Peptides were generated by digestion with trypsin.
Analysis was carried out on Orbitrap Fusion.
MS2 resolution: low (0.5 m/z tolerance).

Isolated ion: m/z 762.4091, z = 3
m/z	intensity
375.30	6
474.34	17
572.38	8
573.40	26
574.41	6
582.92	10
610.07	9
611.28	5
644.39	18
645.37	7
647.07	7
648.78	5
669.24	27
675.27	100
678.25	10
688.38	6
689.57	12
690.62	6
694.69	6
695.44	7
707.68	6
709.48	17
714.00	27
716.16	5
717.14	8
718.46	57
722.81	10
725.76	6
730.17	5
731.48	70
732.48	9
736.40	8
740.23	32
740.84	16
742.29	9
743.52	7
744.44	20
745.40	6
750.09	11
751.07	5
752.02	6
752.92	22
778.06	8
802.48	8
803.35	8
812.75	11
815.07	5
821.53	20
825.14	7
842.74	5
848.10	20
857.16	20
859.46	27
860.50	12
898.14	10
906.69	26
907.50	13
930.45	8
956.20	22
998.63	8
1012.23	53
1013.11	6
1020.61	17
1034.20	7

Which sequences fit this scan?
YVPIVDGKPVASEAGASAVVEAR
Reliability: 99%
Competing matches: none

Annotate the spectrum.
375.30	y3
474.34	y4
572.38	b5
573.40	y5
574.41	y5 13C
644.39	y6
645.37	y6 13C
675.27	y21³⁺
714.00	b14²⁺
731.48	y7
732.48	y7 13C
742.29	b15²⁺
744.44	b7
745.40	b7 13C
778.06	b16²⁺
802.48	y8
821.53	b17²⁺
848.10	b18-H2O²⁺
857.16	b18²⁺
859.46	y9
860.50	y9 13C
906.69	b19²⁺
930.45	y10
956.20	b20²⁺
1012.23	y21²⁺
1020.61	b21²⁺